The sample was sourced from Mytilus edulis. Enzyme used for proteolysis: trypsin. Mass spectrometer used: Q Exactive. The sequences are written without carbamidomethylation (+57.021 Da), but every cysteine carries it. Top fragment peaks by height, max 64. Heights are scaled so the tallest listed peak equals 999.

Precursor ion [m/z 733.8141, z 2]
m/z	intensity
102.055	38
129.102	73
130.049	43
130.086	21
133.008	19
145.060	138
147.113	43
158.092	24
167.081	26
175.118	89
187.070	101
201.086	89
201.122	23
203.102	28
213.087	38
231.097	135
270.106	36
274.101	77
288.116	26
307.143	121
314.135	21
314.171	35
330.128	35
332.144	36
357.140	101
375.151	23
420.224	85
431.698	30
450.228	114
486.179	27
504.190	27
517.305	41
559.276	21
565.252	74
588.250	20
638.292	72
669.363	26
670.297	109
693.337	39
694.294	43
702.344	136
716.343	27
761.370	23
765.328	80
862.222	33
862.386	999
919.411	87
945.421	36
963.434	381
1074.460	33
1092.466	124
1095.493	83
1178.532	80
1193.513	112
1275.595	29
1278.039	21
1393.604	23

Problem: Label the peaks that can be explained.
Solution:
mz,ion
175.118,y1 +R
450.228,y4 +TSS
565.252,y5 +D
694.294,y6 +E
765.328,y7 +A
862.386,y8 +P
431.698,y8^2
963.434,y9 +T
1092.466,y10 +E
1193.513,y11 +T
145.060,b2 +SG
274.101,b3 +E
375.151,b4 +T
504.190,b5 +E
158.092,y1-NH3
945.421,y9-H2O
1074.460,y10-H2O
588.250,y11-H2O^2
357.140,b4-H2O
486.179,b5-H2O
187.070,int(GE)
201.086,int(AE)
203.102,int(ET-CO)
213.087,int(ET-H2O)
231.097,int(ET)
270.106,int(GET-H2O)
288.116,int(GET)
314.135,int(TET-H2O)
332.144,int(TET)
102.055,Imm-E

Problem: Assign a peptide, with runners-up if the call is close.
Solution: SGETETPAEDTSSR
Probability: 99%